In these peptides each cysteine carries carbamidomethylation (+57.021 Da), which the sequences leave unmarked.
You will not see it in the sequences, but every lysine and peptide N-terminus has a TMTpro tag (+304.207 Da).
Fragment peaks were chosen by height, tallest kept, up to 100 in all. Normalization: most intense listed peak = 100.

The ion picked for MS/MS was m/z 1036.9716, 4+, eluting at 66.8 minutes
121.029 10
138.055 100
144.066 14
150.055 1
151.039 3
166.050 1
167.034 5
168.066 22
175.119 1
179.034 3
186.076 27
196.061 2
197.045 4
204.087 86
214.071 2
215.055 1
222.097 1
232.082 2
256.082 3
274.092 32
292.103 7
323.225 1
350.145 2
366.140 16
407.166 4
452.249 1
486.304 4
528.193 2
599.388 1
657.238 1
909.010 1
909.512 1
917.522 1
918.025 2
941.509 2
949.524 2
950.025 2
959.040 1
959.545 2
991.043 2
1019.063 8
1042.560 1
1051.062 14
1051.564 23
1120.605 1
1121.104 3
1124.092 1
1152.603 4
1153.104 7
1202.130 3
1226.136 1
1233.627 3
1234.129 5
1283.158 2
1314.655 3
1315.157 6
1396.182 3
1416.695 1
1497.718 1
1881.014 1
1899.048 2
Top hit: M[+15.9949]IENGSLSFLPTLR plus an N-glycan near 2247 Da; its composition is open [probable]
Explained peaks:
- ox HexNAc fragment, 138.06
- ox HexNAc fragment, 144.07
- ox HexNAc-2H2O, 168.07
- y_1, 175.12
- ox HexNAc-H2O, 186.08
- ox HexNAc, 204.09
- ox NeuAc-H2O, 274.09
- ox NeuAc, 292.10
- ox HexHexNAc, 366.14
- b_1, 452.25
- y_4, 486.30
- ox Hex2HexNAc, 528.19
- y_5, 599.39
- ox HexHexNAcNeuAc, 657.24
- Y0++, 949.52
- Y0++ 13C, 950.03
- Y1++, 1051.06
- Y1++ 13C, 1051.56
- Y1+Fuc++, 1124.09
- Y3++, 1233.63
- Y3++ 13C, 1234.13
- Y4++, 1314.66
- Y4++ 13C, 1315.16

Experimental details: The sample under study is from Homo sapiens. Experimental condition: material: aortic valve leaflet; extract: guanidine HCl extract, glycopeptide enriched (HILIC-Z); multiplexed groups: control valve, noncalcified and calcified regions of diseased valve, pooled reference. The sample was digested using trypsin. Data were collected with HCD fragmentation on Orbitrap Ascend.